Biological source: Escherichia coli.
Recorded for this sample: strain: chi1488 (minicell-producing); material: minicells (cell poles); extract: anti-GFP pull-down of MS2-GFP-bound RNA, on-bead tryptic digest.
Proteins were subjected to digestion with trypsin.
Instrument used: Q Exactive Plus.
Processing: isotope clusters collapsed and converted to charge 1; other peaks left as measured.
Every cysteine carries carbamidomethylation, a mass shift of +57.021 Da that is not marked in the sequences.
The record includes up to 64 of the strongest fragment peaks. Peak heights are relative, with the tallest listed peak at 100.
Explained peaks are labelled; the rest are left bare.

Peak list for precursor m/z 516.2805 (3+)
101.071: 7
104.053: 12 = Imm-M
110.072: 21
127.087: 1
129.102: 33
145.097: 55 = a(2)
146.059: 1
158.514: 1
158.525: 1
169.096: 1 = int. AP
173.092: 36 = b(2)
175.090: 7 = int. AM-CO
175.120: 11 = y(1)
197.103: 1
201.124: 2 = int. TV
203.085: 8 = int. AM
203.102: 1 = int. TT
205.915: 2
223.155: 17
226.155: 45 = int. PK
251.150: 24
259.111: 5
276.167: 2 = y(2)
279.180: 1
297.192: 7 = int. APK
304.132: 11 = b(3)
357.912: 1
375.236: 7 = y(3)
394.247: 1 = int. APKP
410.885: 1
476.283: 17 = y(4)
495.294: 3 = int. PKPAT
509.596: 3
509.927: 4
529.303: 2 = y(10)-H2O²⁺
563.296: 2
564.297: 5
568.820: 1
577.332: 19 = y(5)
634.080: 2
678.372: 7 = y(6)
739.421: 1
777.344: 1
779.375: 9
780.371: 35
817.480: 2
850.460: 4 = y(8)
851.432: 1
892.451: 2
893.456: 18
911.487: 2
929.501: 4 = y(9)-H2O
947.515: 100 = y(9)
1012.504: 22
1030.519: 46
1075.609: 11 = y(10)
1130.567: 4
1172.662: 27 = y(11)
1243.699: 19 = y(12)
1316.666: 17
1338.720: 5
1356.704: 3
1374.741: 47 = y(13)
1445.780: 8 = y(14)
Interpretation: TAMAPKPATTTTVTR
Estimated probability: 0.99
Chemical formula: C65H115N19O22S
Theoretical neutral mass: 1545.8185 Da
Matched intensity: 61%
Bonds covered: 13 of 14
Source protein: UPF0441 protein YgiB (ygiB, Q8XBP4)
Protein positions: 182-196
Organism: Escherichia coli
Stretches of unproven order: A8-T9